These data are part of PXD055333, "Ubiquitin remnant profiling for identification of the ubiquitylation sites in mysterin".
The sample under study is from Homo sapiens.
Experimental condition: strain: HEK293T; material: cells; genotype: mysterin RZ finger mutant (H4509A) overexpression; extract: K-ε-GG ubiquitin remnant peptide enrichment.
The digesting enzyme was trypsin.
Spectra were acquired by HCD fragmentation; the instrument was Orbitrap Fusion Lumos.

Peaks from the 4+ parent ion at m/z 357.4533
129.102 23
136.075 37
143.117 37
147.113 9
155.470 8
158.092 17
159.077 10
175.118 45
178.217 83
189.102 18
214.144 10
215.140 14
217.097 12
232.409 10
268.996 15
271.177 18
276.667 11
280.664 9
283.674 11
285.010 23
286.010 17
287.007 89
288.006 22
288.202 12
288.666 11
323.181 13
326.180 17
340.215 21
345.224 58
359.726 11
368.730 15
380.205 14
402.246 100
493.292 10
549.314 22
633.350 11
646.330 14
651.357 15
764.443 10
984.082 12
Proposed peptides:
1) K(+114.04)HLGTLNFGGIR | confident
Modifications: a diglycine remnant of ubiquitin on K1 | Mass error: +0.0 ppm | Share of listed intensity explained: 40% | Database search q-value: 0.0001 | Stretches of unproven order: K1-H2, G4-T5
Fragment assignments:
129.102 23 none
136.075 37 none
143.117 37 none
147.113 9 none
155.470 8 none
158.092 17 y1-17
159.077 10 none
175.118 45 y1
178.217 83 none
189.102 18 none
214.144 10 none
215.140 14 none
217.097 12 none
232.409 10 none
268.996 15 none
271.177 18 y2-17
276.667 11 none
280.664 9 none
283.674 11 none
285.010 23 none
286.010 17 none
287.007 89 none
288.006 22 none
288.202 12 y2
288.666 11 none
323.181 13 none
326.180 17 b5^2
340.215 21 none
345.224 58 y3
359.726 11 none
368.730 15 none
380.205 14 b2
402.246 100 y4
493.292 10 b3
549.314 22 y5
633.350 11 b5-18
646.330 14 y6-17
651.357 15 b5
764.443 10 b6
984.082 12 none